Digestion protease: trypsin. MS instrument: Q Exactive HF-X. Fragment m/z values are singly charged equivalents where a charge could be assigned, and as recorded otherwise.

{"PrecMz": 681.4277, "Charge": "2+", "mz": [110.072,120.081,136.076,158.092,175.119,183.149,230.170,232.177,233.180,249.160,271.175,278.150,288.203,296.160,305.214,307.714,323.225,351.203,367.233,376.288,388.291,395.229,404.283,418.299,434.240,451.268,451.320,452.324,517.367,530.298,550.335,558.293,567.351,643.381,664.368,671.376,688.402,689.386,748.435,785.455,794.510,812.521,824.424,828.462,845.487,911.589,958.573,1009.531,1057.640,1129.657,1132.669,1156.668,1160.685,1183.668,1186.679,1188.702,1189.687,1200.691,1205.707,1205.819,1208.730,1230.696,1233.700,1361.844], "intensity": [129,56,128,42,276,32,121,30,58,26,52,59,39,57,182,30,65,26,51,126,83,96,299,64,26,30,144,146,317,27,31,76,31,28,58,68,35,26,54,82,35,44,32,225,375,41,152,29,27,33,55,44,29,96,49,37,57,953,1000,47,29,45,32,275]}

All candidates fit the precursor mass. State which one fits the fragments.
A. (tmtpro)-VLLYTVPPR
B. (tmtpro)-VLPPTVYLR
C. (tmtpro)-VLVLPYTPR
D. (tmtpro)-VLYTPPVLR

Result: B, (tmtpro)-VLPPTVYLR. Count the b and y ions that match: 5 for A, 11 for B, 5 for C and 6 for D.

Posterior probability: 99%
Assigned peaks: 136.08: Imm-Y, 158.09: y1-NH3, 175.12: y1, 271.18: y2-NH3, 278.15: int. PPT-H2O, 288.20: y2, 296.16: int. PPT, 305.21: tag ion, 376.29: a1, 395.23: int. PPTV, 404.28: b1, 434.24: y3-NH3, 451.27: y3, 517.37: b2, 550.34: y4, 558.29: int. PPTVY, 671.38: int. PPTVYL, 748.44: y6, 794.51: b5-H2O, 812.52: b5, 828.46: y7-NH3, 845.49: y7, 911.59: b6, 958.57: y8, 1361.84: prec